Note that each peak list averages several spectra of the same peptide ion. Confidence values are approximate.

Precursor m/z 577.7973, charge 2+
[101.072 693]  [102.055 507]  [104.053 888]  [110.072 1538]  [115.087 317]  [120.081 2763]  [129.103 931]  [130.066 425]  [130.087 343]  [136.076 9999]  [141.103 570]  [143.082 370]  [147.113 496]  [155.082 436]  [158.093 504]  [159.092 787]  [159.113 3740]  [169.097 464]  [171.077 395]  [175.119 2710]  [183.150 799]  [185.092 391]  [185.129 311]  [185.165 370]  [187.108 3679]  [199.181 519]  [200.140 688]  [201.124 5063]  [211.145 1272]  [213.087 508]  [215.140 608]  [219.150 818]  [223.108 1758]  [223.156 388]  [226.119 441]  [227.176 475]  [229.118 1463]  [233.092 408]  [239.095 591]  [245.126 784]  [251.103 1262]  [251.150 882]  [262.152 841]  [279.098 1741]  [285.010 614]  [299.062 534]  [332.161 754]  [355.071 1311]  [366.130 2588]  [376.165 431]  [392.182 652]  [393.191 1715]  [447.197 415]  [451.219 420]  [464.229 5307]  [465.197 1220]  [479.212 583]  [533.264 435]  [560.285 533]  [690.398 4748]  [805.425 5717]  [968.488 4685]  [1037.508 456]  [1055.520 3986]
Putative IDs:
1. VSYDILAMSR (0.99)
Modifications: none
Chemical formula: C50H83N13O16S
Calculated mass: 1153.5801 Da
Explained intensity: 75%
Cleavages seen: 8 of 9
Annotation:
104.05 → M immonium
136.08 → Y immonium
158.09 → y1-NH3+
159.11 → a2+
169.10 → b2-H2O+
175.12 → y1+
185.13 → int(LA)
187.11 → b2+
199.18 → int(IL-CO)
201.12 → int(DI-CO)
223.11 → int(SY-CO)
227.18 → int(IL)
229.12 → int(DI)
233.09 → int(SY-H2O)
245.13 → y2-NH3+
251.10 → int(SY)
262.15 → y2+
279.10 → int(YD)
332.16 → b3-H2O+
366.13 → int(SYD)
376.17 → y3-NH3+
392.18 → int(YDI)
393.19 → y3+
464.23 → y4+
465.20 → b4+
479.21 → int(SYDI)
690.40 → y6+
805.43 → y7+
968.49 → y8+
1037.51 → y9-H2O+
1055.52 → y9+

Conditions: organism=Escherichia coli. Ion dissociation was performed by HCD.